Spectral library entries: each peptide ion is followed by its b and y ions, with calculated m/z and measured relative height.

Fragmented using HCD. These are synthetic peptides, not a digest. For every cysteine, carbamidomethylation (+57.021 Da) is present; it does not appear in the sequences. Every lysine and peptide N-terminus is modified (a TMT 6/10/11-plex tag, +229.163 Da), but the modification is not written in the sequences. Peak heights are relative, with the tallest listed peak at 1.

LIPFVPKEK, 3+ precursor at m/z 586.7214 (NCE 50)
343.254  1.000 [b1]
376.276  0.160 [y1]
456.338  0.480 [b2]
480.318  0.120 [y4++]
505.318  0.140 [y2]
529.852  0.020 [y5++]
553.391  0.030 [b3]
603.387  0.020 [y6++]
700.460  0.080 [b4]
708.455  0.010 [y8++]
799.528  0.020 [b5]
862.576  0.030 [y3]
959.629  0.170 [y4]
1058.697  0.020 [y5]

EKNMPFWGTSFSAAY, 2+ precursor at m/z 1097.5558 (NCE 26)
182.081  0.020 [y1]
253.118  0.030 [y2]
324.155  0.010 [y3]
359.213  0.030 [b1]
411.187  0.020 [y4]
558.256  0.020 [y5]
645.288  0.020 [y6]
696.381  0.170 [b7++]
716.471  0.030 [b2]
724.892  0.090 [b8++]
775.416  0.210 [b9++]
803.357  0.040 [y8]
818.932  0.310 [b10++]
830.514  0.040 [b3]
892.466  0.330 [b11++]
935.982  0.570 [b12++]
961.554  0.200 [b4]
971.500  0.690 [b13++]
989.436  0.050 [y9]
1007.019  1.000 [b14++]
1205.675  0.090 [b6]
1233.557  0.050 [y11]
1391.755  0.060 [b7]
1448.776  0.020 [b8]
1549.824  0.010 [b9]

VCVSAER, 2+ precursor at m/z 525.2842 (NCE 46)
175.119  1.000 [y1]
304.162  0.040 [y2]
329.239  0.180 [b1]
375.199  0.020 [y3]
462.231  0.060 [y4]
489.269  0.350 [b2]
561.299  0.050 [y5]
588.338  0.130 [b3]
675.370  0.200 [b4]
721.330  0.100 [y6]
746.407  0.050 [b5]

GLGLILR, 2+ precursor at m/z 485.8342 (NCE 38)
175.119  0.758 [y1]
287.192  0.081 [b1]
288.203  0.065 [y2]
400.276  0.065 [b2]
401.287  0.032 [y3]
457.297  0.339 [b3]
514.371  0.016 [y4]
570.381  1.000 [b4]
571.393  0.274 [y5]
683.465  0.613 [b5]
684.477  0.210 [y6]
796.549  0.129 [b6]

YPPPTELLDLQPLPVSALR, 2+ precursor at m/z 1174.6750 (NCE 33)
175.119  0.090 [y1]
288.203  0.010 [y2]
359.240  0.010 [y3]
393.234  0.970 [b1]
490.286  0.190 [b2]
545.341  0.010 [y5]
642.393  0.150 [y6]
755.477  0.020 [y7]
785.440  0.010 [b5]
852.530  0.440 [y8]
881.509  0.040 [y16++]
914.482  0.040 [b6]
930.035  0.720 [y17++]
978.562  1.000 [y18++]
980.589  0.170 [y9]
1027.566  0.020 [b7]
1093.673  0.610 [y10]
1140.650  0.020 [b8]
1208.700  0.200 [y11]
1255.677  0.070 [b9]
1321.784  0.150 [y12]
1368.761  0.020 [b10]
1434.868  0.120 [y13]
1496.820  0.040 [b11]
1563.911  0.040 [y14]
1664.958  0.050 [y15]
1706.957  0.010 [b13]
1762.011  0.260 [y16]
1859.064  0.200 [y17]
1956.116  0.500 [y18]

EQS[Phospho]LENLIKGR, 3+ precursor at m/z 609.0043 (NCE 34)
175.119  0.310 [y1]
232.140  0.100 [y2]
295.203  0.100 [y3++]
351.745  0.120 [y4++]
359.213  0.330 [b1]
408.287  0.270 [y5++]
465.308  1.000 [y6++]
487.271  0.160 [b2]
529.830  0.230 [y7++]
586.372  0.830 [y8++]
589.398  0.100 [y3]
702.482  0.050 [y4]
825.947  0.050 [b10++]
896.396  0.080 [b5]
1010.439  0.070 [b6]

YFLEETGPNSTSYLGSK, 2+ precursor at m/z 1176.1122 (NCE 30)
376.276  0.430 [y1]
393.234  0.730 [b1]
463.308  0.280 [y2]
520.329  1.000 [y3]
540.302  0.740 [b2]
633.413  0.520 [y4]
653.386  0.580 [b3]
782.429  0.830 [b4]
796.477  0.280 [y5]
883.509  0.460 [y6]
911.471  0.940 [b5]
984.556  0.300 [y7]
1012.519  0.690 [b6]
1069.540  0.560 [b7]
1071.588  0.290 [y8]
1185.631  0.060 [y9]
1280.636  0.160 [b9]
1282.684  0.600 [y10]
1339.706  0.770 [y11]
1367.668  0.090 [b10]
1440.753  0.470 [y12]
1468.716  0.080 [b11]
1555.748  0.090 [b12]
1569.796  0.300 [y13]
1698.838  0.210 [y14]
1718.811  0.110 [b13]
1811.922  0.130 [y15]
1831.895  0.130 [b14]
1888.917  0.030 [b15]
1958.991  0.110 [y16]
1975.949  0.040 [b16]